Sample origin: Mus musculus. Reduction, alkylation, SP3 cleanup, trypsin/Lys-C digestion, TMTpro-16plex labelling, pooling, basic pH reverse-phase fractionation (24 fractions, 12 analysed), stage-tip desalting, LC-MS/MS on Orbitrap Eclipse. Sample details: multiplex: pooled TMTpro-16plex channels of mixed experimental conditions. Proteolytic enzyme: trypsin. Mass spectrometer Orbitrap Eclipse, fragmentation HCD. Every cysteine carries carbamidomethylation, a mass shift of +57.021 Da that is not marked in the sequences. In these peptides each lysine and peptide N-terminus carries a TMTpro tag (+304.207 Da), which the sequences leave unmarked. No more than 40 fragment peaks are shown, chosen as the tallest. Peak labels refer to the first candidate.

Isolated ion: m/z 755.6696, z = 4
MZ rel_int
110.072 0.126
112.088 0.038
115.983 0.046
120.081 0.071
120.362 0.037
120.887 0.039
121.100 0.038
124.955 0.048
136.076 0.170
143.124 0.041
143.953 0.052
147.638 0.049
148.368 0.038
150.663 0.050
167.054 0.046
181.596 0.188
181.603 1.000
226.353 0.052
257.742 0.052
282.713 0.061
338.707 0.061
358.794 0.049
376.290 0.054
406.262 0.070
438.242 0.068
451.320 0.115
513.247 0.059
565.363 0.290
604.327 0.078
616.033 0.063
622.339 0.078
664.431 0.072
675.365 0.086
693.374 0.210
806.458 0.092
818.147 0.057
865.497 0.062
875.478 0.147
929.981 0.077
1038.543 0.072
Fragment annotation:
ion	m/z
y1 +K	451.32
y2 +N	565.36
y3 +V	664.43
b1 +T	406.26
b3 +ES	622.34
b4 +A	693.37
b5 +L	806.46
b13++	929.98
b3-H2O	604.33
b4-H2O	675.37
b6-H2O	875.48
b7-H2O	1038.54
Imm-H	110.07
Imm-F	120.08
Imm-Y	136.08
Likeliest peptide: TESALSYYEFLLHIQQQVNK
P(correct): 90%
Calculated monoisotopic mass: 3018.6312 Da
Matched intensity: 43%
Backbone bonds with an ion: 8 of 19
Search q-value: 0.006
Residues whose order the peaks leave open: E2-S3, S6-H13, I14-Q17